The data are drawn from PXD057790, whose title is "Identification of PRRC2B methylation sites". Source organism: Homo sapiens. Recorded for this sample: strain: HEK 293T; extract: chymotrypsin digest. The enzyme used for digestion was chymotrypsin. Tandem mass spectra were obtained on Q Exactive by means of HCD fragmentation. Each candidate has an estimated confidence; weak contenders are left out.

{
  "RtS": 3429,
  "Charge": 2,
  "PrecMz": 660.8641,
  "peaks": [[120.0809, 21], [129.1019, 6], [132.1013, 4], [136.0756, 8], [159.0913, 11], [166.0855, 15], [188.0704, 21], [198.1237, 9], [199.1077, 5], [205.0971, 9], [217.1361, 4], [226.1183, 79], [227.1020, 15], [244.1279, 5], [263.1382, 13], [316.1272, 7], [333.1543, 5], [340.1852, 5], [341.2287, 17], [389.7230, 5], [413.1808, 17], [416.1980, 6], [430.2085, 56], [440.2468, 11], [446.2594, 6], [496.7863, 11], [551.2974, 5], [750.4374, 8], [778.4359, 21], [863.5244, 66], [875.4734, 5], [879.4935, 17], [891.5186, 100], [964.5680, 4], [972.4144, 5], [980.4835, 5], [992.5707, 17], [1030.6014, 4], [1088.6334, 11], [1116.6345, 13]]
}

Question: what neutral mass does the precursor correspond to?
The value is 1319.714 Da, the product of (m/z − 1.00728) and 2.

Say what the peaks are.
* 205.0971 = y1 +W
* 333.1543 = y2 +Q
* 430.2085 = y3 +P
* 980.4835 = y8
* 341.2287 = b3 +ALR
* 778.4359 = b7
* 389.7230 = b7^2
* 891.5186 = b8 +L
* 446.2594 = b8^2
* 1116.6345 = b10 +PQ
* 316.1272 = y2-NH3
* 413.1808 = y3-NH3
* 750.4374 = a7
* 863.5244 = a8
* 1088.6334 = a10
* 198.1237 = internal PQ-CO
* 226.1183 = internal PQ
* 551.2974 = internal PPGWL
* 159.0913 = imm. W

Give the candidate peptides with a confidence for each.
ALRPPGWLPQW (99%)

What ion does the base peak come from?
The annotation at m/z 891.5186 is b8, which stands for the first 8 residues (ALRPPGWL), charge 1+.

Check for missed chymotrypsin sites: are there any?
Count: 2. Location: after L2 and W7.